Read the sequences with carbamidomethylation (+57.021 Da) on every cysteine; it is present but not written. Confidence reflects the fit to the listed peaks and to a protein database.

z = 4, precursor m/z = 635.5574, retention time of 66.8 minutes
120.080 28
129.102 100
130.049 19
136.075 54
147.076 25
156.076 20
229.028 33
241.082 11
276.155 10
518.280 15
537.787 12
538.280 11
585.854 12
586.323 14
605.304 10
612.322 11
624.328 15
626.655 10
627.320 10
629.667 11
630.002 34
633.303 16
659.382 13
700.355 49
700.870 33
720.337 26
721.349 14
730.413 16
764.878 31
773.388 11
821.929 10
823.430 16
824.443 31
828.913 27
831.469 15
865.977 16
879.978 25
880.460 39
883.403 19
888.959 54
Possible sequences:
1. KADSEQLARSIAEEQYSDLEKE (0.90)
Modified residues: none
Theoretical neutral mass: 2538.2086 Da
Precursor error: -3.2 ppm
Matched intensity: 30%
Bonds covered: 7 of 21
From protein: Rho-associated protein kinase 2 (ROCK2, O75116)
Position in protein: 921-942
Organism: Homo sapiens
Fragment assignments:
120.080 28 ?
129.102 100 ?
130.049 19 y1-H2O
136.075 54 Y immonium
147.076 25 ?
156.076 20 ?
229.028 33 ?
241.082 11 ?
276.155 10 y2
518.280 15 y4
537.787 12 ?
538.280 11 ?
585.854 12 ?
586.323 14 ?
605.304 10 ?
612.322 11 ?
624.328 15 ?
626.655 10 ?
627.320 10 b12-NH3(2+)
629.667 11 ?
630.002 34 ?
633.303 16 y5
659.382 13 ?
700.355 49 b13(2+)
700.870 33 ?
720.337 26 y6
721.349 14 ?
730.413 16 ?
764.878 31 b14(2+)
773.388 11 ?
821.929 10 ?
823.430 16 ?
824.443 31 ?
828.913 27 b15(2+)
831.469 15 ?
865.977 16 ?
879.978 25 ?
880.460 39 ?
883.403 19 y7
888.959 54 ?

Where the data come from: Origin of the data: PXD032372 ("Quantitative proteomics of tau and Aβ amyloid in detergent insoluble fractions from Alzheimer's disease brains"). The material is from Homo sapiens. Sample details: material: frontal cortex; clinical group: Alzheimer's disease. Enzyme: Lys-N. How were the spectra acquired? On Orbitrap Eclipse, using HCD.